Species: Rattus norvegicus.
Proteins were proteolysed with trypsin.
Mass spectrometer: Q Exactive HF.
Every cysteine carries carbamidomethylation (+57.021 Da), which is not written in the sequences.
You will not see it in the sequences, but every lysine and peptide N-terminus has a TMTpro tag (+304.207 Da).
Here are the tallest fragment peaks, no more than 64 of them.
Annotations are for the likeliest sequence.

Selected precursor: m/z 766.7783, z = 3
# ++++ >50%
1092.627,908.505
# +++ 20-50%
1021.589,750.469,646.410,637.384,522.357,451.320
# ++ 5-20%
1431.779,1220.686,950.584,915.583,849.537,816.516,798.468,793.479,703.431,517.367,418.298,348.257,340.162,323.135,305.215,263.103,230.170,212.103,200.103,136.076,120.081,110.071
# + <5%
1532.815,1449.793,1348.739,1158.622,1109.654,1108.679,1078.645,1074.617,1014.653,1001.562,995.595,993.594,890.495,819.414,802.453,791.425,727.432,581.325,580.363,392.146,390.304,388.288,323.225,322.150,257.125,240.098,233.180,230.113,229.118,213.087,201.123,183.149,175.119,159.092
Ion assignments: 451.320 (y1+); 522.357 (y2+); 637.384 (y3+); 750.469 (y4+); 849.537 (y5+); 950.584 (y6+); 1078.645 (y7+); 418.298 (b1+); 517.367 (b2+); 646.410 (b3+); 793.479 (b4+); 908.505 (b5+); 1021.589 (b6+); 1092.627 (b7+); 1220.686 (b8+); 1348.739 (b9+); 1449.793 (b10+); 890.495 (b5-H2O+); 1074.617 (b7-H2O+); 1431.779 (b10-H2O+); 390.304 (a1+); 993.594 (a6+); 200.103 (internal AQ); 201.123 (internal TV); 212.103 (internal QT-H2O); 229.118 (internal VE); 230.113 (internal QT); 257.125 (internal QQ); 263.103 (internal FD); 392.146 (internal EFD); 120.081 (immonium F); 305.215 (cleaved tag)
Plausible peptides: {"IVEFDLAQQTVIDAK": "99%"}
Modifications: only the fixed ones; Formula: C92[13C]14H174N20[15N]4O31; Mass error: +0.1 ppm; Intensity explained: 79%; Bond coverage: 14 of 14; Protein match: Neurexophilin-1 (Nxph1, Q63366); Location: 173-187; Species: Rattus norvegicus; Measured neutral mass: 2297.313 Da